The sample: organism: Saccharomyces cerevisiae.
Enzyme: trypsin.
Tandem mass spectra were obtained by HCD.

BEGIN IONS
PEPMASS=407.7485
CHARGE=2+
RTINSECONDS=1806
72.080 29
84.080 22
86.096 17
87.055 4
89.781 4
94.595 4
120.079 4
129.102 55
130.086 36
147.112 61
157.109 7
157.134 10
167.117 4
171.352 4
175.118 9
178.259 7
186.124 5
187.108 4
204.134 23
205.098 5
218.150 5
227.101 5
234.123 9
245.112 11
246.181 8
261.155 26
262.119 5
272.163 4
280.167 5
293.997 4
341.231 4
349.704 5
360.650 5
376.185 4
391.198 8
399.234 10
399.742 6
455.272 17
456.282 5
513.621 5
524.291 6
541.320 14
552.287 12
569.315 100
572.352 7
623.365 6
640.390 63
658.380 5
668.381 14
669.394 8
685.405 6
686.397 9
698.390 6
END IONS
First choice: RIAGGNVK
Certainty: highly likely
Calculated monoisotopic mass: 813.4821 Da
Precursor error: +0.4 ppm
Bonds covered: 5 of 7
Neutral mass: 813.482 Da
Ions assigned:
mz,ion
569.32,b6
640.39,a7
147.11,y1
129.10,y1-H2O
130.09,y1-NH3
72.08,immonium V
84.08,immonium K-NH3
455.27,b5
86.10,immonium L/I
541.32,a6
668.38,b7
552.29,b6-NH3
399.23,precursor-NH3++
246.18,y2
658.38,y7
87.06,immonium N
341.23,b3